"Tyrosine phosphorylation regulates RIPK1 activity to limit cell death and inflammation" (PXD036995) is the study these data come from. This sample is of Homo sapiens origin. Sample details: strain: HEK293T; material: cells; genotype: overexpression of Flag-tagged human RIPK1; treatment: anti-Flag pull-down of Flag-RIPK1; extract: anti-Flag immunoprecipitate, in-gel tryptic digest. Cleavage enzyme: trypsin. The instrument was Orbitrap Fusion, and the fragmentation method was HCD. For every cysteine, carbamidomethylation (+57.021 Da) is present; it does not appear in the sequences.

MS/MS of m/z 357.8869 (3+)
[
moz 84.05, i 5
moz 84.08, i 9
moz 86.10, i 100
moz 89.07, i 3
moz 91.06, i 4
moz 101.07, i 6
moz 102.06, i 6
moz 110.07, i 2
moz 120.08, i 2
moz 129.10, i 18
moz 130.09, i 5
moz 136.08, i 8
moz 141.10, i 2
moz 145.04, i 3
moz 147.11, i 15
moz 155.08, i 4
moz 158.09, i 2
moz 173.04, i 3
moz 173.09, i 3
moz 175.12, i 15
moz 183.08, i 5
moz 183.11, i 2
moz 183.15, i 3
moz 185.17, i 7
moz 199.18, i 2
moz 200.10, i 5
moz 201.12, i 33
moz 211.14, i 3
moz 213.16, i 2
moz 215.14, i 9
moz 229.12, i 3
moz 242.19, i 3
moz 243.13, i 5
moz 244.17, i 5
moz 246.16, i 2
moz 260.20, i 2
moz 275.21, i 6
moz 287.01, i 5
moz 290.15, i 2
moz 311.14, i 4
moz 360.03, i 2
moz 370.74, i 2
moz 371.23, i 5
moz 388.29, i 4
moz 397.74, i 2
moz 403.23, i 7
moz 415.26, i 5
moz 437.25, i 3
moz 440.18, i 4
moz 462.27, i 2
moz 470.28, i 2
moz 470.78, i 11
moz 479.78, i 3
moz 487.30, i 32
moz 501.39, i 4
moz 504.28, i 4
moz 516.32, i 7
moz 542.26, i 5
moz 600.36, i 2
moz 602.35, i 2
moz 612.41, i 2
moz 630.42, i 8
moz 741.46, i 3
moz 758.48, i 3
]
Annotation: 84.05 -> imm. E-H2O | 84.08 -> imm. K-NH3 | 86.10 -> imm. L/I | 101.07 -> imm. Q | 102.06 -> imm. E | 129.10 -> y1-H2O | 130.09 -> y1-NH3 | 147.11 -> y1 | 200.10 -> int(AQ) | 215.14 -> a2 | 242.19 -> int(LK) | 243.13 -> b2 | 275.21 -> y2 | 370.74 -> y6-H2O++ | 371.23 -> y6-NH3++ | 388.29 -> y3 | 415.26 -> y7++ | 470.78 -> y8-H2O++ | 479.78 -> y8++ | 612.41 -> y5-H2O | 630.42 -> y5 | 741.46 -> y6-NH3 | 758.48 -> y6
Call: IEAQELLKK
Assignment confidence: secure
Mods: none
Elemental formula: C48H86N12O15
Calculated monoisotopic mass: 1070.6336 Da
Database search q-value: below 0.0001
Protein match: Tyrosine-protein kinase Fer (FER, P16591)
Location: 468-476
Taxon: Homo sapiens
Neutral mass: 1070.639 Da
Residues whose order the peaks leave open: E5-L6